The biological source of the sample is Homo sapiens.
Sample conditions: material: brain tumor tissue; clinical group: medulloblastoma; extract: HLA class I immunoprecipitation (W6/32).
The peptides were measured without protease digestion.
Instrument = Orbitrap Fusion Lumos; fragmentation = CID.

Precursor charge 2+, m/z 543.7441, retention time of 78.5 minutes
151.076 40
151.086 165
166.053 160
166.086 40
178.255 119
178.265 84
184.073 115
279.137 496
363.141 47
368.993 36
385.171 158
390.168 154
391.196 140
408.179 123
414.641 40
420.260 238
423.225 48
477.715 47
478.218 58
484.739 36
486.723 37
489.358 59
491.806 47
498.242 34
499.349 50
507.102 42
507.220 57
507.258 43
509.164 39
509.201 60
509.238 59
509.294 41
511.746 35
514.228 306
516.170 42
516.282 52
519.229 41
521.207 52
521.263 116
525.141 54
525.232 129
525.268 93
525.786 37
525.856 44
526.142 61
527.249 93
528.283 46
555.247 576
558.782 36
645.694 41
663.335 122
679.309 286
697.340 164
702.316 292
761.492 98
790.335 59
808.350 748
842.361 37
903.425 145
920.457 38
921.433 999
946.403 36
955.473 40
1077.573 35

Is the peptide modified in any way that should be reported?
Yes. Modification(s): oxidation on M9.

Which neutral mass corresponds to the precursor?
Applying (m/z − 1.00728) × 2 yields 1085.474 Da.

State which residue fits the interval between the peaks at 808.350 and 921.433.
With a residue mass of 113.084, leucine or isoleucine (L/I) matches the gap of 113.083.

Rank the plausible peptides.
SPAEFFELM[+15.9949]
Posterior probability: 99%

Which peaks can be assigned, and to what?
* 921.433 = b8
* 808.350 = b7
* 555.247 = y4
* 279.137 = y2
* 514.228 = b5-H2O
* 702.316 = y5
* 679.309 = b6
* 166.053 = y1
* 385.171 = b4
* 390.168 = y3-H2O
* 903.425 = b8-H2O
* 408.179 = y3
* 790.335 = b7-H2O
* 511.746 = precursor-CH4SO²⁺

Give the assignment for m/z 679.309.
Assignment for m/z 679.309: b6, i.e. the first 6 residues (SPAEFF), charge 1+.

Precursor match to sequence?
theoretical_mz=543.7443; error=-0.3 ppm.

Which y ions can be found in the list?
y1, y2, y3, y4 and y5.

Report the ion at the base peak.
You are looking at b8 at m/z 921.433, which corresponds to the first 8 residues (SPAEFFEL), charge 1+.